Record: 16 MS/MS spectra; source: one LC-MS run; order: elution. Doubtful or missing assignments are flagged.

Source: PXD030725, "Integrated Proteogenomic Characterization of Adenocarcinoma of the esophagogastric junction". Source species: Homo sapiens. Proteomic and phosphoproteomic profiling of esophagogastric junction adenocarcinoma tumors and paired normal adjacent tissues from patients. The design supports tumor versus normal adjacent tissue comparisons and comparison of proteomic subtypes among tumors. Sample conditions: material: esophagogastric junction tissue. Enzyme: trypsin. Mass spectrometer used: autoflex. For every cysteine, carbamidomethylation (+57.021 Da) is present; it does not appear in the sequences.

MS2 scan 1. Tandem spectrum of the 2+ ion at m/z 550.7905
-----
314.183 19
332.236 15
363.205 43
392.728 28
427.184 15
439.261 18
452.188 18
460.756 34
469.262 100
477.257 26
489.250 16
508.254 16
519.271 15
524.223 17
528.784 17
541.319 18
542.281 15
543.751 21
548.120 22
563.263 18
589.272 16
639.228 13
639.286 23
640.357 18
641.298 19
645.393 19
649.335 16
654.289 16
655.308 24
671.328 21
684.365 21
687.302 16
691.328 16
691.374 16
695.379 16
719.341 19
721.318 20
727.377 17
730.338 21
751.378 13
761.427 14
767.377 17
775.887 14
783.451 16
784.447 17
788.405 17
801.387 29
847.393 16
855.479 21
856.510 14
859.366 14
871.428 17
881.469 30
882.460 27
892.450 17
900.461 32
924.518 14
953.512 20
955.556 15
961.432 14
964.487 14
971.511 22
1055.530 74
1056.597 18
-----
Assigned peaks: -
Likeliest peptide: no peptide assigned

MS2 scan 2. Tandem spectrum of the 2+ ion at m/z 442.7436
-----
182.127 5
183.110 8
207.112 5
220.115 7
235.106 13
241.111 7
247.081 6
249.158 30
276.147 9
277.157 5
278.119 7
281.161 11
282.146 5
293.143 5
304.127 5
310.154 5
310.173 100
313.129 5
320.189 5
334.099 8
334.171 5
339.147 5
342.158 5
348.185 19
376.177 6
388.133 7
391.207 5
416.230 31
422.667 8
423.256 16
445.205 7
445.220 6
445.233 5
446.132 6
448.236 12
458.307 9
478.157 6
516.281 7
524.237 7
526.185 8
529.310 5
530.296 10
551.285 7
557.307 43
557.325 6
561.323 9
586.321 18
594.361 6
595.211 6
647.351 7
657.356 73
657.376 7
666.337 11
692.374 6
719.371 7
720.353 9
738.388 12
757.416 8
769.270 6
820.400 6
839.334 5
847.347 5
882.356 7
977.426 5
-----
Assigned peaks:
y2	310.17
y3	423.26
y4	586.32
y5	657.36
b6	738.39
y2-NH3	293.14
b3-H2O	281.16
b3-NH3	282.15
b4-NH3	445.21
b5-H2O	557.31
b6-H2O	720.35
int. VAY	334.17
Likeliest peptide: QVAYIYK
Certainty: 0.90
Could also be: nothing close
Intensity explained: 42%

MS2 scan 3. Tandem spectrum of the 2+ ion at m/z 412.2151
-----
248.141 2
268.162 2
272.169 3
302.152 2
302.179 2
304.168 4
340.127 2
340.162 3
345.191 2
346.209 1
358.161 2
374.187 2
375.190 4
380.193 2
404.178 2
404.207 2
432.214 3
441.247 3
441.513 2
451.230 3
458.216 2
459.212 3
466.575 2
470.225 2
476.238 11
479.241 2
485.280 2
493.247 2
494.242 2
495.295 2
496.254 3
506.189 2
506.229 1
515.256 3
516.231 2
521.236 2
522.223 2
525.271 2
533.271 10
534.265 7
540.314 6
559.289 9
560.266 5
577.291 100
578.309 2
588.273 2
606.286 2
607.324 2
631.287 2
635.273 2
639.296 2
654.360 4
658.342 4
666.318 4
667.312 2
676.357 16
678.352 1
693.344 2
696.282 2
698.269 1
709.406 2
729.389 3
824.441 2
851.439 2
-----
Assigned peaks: -
Likeliest peptide: unidentified

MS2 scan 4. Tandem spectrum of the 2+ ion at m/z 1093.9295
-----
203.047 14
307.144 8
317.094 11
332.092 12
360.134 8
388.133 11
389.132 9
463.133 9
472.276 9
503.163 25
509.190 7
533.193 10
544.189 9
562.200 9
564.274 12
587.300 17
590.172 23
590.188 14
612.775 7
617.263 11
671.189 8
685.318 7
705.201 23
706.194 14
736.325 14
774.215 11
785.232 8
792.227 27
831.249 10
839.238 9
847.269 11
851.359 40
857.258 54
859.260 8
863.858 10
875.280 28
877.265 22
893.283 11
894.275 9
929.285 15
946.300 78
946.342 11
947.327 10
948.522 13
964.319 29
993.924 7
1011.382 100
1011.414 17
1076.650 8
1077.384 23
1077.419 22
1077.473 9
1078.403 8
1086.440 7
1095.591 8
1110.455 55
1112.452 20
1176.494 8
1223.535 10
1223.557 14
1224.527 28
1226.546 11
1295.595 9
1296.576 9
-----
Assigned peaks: -
Likeliest peptide: unassigned

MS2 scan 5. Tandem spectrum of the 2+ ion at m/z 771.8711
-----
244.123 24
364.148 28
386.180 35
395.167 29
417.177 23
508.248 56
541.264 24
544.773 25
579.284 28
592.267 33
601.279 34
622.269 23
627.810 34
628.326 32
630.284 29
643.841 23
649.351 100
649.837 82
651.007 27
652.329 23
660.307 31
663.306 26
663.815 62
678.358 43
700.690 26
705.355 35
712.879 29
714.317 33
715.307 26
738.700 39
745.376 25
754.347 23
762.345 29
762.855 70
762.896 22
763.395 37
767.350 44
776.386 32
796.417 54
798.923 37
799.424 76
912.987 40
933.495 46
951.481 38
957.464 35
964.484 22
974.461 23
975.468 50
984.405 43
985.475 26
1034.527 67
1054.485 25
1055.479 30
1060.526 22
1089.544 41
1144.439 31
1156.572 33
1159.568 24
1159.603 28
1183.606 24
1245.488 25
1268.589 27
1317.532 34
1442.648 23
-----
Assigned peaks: -
Likeliest peptide: unassigned
A peptide near this m/z would explain some peaks: GEAHLAVNDFELAR/2 at m/z 771.39, with b4 395.17, b5 508.25, b6 579.28, b7 678.36, y9 1034.53

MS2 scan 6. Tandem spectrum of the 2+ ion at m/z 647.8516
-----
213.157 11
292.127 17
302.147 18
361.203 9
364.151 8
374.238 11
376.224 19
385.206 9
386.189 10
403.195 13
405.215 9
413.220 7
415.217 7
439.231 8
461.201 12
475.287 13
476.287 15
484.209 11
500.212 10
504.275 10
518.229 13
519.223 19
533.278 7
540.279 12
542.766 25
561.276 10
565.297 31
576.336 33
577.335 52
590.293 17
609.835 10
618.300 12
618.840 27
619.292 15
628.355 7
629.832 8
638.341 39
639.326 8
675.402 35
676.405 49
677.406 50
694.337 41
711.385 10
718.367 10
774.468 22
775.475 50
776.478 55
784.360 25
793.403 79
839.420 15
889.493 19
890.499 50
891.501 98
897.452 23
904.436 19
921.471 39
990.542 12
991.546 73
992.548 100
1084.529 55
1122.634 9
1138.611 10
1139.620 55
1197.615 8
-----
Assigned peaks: -
Likeliest peptide: unassigned
A peptide near this m/z would explain some peaks: GPFTDVVTTNLK/2 at m/z 646.35, with b3 302.15, y3 374.24, b4 403.20, y4 475.29, y5 576.34, y6 675.40, y7 774.47, y8 889.49, y9 990.54

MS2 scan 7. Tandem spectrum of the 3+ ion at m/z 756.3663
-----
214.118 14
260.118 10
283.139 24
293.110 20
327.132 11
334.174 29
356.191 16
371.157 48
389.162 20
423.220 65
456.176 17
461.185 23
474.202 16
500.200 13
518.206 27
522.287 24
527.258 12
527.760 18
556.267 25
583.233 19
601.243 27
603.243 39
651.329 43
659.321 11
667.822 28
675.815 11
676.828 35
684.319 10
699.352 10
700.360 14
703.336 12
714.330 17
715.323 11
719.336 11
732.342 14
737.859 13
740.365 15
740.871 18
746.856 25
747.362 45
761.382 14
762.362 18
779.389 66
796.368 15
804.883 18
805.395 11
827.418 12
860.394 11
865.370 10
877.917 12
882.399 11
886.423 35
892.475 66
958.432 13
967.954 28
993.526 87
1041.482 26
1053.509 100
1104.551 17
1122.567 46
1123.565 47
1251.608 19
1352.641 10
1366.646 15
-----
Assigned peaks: -
Likeliest peptide: none found

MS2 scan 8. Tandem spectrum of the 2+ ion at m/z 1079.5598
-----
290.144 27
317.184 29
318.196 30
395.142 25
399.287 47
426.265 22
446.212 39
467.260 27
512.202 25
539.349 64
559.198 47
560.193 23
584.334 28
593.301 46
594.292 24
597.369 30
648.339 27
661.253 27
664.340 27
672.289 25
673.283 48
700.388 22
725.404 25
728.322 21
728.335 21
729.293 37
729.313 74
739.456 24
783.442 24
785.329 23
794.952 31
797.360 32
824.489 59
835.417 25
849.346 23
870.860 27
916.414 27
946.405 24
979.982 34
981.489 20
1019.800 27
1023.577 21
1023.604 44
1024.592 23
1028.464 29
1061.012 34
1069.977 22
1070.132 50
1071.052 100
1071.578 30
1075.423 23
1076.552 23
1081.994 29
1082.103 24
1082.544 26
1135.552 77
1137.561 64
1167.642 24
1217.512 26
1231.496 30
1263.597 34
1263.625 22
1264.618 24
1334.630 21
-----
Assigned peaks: -
Likeliest peptide: not identified

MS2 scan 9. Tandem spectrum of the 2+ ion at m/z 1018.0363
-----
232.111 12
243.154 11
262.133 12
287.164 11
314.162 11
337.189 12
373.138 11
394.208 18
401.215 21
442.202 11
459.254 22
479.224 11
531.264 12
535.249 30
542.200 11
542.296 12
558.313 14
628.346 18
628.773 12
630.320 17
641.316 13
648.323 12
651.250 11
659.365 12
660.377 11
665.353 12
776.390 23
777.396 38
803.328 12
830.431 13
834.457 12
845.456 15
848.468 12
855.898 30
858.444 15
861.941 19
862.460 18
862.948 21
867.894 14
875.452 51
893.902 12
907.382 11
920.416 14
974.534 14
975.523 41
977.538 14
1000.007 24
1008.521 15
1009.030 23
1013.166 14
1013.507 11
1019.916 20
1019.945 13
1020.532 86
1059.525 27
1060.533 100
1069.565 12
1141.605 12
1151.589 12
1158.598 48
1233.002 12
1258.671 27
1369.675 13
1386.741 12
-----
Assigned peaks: -
Likeliest peptide: unknown

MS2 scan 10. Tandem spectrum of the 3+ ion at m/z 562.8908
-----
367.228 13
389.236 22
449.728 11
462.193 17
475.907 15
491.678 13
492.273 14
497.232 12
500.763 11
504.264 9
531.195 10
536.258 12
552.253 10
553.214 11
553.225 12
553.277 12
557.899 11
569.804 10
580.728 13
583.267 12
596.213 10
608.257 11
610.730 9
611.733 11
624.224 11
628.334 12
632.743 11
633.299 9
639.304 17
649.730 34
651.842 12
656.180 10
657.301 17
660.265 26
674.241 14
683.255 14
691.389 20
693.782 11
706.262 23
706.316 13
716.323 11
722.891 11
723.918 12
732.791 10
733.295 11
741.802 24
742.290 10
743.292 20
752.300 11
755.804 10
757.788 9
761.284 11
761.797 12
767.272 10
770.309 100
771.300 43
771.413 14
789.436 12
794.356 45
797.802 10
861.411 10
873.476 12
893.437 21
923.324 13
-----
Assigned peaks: -
Likeliest peptide: no confident match

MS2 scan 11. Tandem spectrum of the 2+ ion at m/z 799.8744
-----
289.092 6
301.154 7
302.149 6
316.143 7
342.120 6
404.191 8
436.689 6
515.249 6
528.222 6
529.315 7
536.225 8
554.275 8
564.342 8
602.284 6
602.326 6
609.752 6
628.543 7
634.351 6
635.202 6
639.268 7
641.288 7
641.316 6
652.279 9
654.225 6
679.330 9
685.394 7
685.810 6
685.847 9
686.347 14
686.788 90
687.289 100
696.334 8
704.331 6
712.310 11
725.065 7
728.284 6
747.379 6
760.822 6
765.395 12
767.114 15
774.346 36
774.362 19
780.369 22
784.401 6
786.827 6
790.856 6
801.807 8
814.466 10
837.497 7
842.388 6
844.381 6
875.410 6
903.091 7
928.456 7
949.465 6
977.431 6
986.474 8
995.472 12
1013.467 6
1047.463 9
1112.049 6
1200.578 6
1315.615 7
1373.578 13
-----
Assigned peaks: -
Likeliest peptide: unassigned

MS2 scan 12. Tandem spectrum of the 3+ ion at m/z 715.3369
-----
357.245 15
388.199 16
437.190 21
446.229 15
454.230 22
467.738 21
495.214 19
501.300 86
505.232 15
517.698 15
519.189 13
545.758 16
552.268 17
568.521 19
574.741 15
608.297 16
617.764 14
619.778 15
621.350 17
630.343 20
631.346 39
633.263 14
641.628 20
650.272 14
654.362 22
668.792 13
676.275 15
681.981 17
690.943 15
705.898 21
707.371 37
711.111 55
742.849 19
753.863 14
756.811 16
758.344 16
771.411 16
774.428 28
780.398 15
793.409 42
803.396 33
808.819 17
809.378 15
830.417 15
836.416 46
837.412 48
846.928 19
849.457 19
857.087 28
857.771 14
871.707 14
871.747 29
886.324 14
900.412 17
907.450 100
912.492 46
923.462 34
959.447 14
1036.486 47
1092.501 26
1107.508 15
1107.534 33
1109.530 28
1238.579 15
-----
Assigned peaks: -
Likeliest peptide: not identified

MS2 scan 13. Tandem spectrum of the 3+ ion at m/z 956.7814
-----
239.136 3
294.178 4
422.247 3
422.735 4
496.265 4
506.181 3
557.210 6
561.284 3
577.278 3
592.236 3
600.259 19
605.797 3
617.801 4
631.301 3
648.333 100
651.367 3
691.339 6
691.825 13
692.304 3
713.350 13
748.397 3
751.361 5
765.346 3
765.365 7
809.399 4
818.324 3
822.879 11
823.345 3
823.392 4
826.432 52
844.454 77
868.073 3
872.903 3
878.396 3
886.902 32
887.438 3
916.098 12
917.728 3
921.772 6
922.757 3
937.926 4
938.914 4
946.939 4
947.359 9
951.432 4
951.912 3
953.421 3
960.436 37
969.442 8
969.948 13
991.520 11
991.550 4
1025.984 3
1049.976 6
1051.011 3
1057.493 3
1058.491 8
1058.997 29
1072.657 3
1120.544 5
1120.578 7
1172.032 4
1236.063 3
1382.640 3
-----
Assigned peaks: -
Likeliest peptide: unidentified

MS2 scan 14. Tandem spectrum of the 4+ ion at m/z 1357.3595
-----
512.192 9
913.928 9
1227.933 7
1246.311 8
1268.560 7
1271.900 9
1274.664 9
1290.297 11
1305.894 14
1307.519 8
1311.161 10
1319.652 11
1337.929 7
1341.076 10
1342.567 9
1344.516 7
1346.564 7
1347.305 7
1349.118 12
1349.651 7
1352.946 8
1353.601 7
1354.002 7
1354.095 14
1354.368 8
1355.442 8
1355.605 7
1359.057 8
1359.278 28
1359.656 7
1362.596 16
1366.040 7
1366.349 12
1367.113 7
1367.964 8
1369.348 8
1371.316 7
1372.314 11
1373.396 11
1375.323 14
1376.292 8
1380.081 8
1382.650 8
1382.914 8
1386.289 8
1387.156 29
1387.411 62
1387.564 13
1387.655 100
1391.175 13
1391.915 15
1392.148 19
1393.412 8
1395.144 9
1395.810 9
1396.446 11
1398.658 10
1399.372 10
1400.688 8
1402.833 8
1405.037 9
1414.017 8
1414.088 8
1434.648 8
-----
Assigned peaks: -
Likeliest peptide: no confident match

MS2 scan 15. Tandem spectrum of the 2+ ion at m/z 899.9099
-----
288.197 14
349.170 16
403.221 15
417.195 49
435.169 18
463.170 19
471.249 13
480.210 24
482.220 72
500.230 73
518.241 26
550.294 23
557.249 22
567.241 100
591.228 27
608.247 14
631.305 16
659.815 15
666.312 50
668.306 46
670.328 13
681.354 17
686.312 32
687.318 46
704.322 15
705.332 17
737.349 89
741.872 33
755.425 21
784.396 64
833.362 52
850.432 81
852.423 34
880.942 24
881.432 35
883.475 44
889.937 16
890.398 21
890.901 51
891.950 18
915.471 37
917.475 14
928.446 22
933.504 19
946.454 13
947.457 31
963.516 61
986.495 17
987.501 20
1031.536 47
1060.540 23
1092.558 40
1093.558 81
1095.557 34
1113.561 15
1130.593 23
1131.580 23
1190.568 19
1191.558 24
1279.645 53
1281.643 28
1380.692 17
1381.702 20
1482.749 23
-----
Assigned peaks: -
Likeliest peptide: unknown
A peptide near this m/z would explain some peaks: DSITTWEILAVSMSDK/2 at m/z 898.44, with y3 349.17, b4 417.20, y4 480.21, y5 567.24, y6 666.31, b6 704.32, y7 737.35, b7 833.36, y8 850.43, b8 946.45, y9 963.52, y10 1092.56

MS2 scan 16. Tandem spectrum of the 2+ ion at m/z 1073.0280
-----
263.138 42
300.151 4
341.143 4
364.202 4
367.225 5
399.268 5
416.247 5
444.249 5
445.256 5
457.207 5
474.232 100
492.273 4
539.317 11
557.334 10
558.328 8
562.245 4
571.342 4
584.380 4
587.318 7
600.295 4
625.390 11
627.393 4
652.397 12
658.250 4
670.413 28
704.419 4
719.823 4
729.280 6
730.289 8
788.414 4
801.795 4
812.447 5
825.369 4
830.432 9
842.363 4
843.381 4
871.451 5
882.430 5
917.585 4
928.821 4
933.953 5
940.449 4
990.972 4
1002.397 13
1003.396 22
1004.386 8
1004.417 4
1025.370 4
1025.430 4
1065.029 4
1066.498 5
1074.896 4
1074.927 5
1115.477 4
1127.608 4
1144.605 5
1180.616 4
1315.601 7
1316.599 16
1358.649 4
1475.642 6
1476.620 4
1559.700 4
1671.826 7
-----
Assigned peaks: -
Likeliest peptide: no confident match